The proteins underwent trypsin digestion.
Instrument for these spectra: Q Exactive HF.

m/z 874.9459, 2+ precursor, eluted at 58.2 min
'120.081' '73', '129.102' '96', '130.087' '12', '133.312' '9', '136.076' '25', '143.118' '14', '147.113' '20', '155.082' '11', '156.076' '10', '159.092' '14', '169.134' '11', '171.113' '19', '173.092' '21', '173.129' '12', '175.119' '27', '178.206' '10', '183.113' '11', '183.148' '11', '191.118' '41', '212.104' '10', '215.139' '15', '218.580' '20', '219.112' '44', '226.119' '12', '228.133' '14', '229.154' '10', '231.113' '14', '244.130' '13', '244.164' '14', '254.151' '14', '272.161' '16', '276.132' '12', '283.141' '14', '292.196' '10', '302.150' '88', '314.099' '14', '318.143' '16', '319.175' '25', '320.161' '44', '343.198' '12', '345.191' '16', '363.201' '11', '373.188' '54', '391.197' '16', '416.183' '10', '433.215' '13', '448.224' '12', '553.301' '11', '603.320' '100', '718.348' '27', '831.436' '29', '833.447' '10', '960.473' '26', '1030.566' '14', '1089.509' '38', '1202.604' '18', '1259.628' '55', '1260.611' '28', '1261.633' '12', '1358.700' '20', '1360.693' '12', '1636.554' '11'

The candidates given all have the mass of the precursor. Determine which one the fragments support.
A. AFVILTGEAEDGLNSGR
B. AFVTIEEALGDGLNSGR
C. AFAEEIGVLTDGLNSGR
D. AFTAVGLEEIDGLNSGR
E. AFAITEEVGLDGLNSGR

The answer is AFTAVGLEEIDGLNSGR, option D. Looking at matched b and y ions, we get 6 for A, 6 for B, 6 for C, 14 for D and 7 for E.

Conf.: confident
Fragment assignments: 603.320 is y6, 302.150 is b3-H2O, 120.081 is imm F, 1259.628 is y12, 373.188 is b4-H2O, 320.161 is b3, 219.112 is b2, 191.118 is a2, 1089.509 is y10, 831.436 is y8, 718.348 is y7, 175.119 is y1, 960.473 is y9, 319.175 is y3, 173.092 is internal TA, 1358.700 is y13, 171.113 is internal AV, 1202.604 is y11, 272.161 is internal TAV, 391.197 is b4, 254.151 is internal TAV-H2O, 143.118 is internal AV-CO, 228.133 is internal LN, 433.215 is y4, 363.201 is a4, 155.082 is internal TA-H2O, 416.183 is y4-NH3